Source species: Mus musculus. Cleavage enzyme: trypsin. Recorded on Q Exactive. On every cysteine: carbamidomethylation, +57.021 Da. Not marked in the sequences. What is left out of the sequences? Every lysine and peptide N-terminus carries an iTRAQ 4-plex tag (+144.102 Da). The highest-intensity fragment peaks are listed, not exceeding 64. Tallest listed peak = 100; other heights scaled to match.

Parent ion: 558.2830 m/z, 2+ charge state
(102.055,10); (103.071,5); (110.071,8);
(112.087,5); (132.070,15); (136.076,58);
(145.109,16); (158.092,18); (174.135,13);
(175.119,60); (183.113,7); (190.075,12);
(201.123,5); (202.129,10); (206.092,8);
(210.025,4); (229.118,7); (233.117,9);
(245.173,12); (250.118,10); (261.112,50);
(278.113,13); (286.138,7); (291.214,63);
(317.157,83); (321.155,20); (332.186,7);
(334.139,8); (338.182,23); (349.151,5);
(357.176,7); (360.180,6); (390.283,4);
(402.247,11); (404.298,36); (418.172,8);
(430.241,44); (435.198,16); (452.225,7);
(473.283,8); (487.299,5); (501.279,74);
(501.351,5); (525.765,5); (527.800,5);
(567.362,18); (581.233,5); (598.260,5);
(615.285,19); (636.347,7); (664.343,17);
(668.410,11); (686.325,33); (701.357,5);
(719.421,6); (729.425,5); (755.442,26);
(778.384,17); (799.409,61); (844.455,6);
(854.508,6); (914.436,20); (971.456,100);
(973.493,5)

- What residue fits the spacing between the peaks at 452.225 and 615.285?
  The two peaks differ by 163.060; this matches tyrosine (Y), residue mass 163.063.

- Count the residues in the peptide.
  Residues: 8.

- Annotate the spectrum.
  112.087,imm(R-NH3)
136.076,imm(Y)
145.109,intact tag
158.092,y1-NH3
174.135,a1
175.119,y1
201.123,internal-DL-CO
202.129,b1
229.118,internal-DL
250.118,internal-YN-CO
278.113,internal-YN
317.157,b2
321.155,y2-NH3
338.182,y2
349.151,internal-AYN
402.247,a3
430.241,b3
435.198,y3-NH3
452.225,y3
473.283,a4
501.279,b4
598.260,y4-NH3
615.285,y4
636.347,a5
664.343,b5
686.325,y5
778.384,b6
799.409,y6
914.436,y7

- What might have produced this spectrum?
  GDLAYNYR (firm, 99%)

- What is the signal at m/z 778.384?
  The ion b6 accounts for m/z 778.384: the first 6 residues (GDLAYN), charge 1+.